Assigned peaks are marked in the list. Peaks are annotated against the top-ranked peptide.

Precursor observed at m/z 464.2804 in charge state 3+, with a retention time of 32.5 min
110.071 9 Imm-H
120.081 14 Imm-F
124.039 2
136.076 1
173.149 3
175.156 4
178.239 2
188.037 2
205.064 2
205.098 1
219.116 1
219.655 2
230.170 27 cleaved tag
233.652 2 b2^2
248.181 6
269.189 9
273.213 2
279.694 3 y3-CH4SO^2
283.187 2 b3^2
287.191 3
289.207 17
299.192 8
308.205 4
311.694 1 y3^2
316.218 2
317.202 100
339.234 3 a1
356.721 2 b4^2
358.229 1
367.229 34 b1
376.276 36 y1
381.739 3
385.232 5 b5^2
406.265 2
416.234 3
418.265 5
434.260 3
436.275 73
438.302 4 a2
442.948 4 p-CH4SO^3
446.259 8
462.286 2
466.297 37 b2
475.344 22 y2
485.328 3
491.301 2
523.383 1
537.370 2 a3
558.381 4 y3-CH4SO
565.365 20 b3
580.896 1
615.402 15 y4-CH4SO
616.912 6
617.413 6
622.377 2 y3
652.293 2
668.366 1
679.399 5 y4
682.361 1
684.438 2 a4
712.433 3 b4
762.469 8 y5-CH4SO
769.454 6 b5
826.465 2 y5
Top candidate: (+229.16)-HVVFGM(+15.99)VK(+229.16)
Certainty: confident
Formula: C59[13C]8H109N13[15N]2O14S
Calculated mass: 1389.8208 Da
Precursor error: -1.0 ppm
Backbone bonds with an ion: 7 of 7
Order not fixed by the main ion series: none

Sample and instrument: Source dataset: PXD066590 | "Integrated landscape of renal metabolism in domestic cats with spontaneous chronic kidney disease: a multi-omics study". organism=Felis catus. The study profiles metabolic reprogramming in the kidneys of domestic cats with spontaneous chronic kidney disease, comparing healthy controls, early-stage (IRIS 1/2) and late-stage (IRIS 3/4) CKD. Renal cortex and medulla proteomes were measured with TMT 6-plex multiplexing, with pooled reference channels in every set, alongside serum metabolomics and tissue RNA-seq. Experimental condition: material: kidney medulla. The protease here was trypsin. Instrument for these spectra: Orbitrap Fusion Lumos.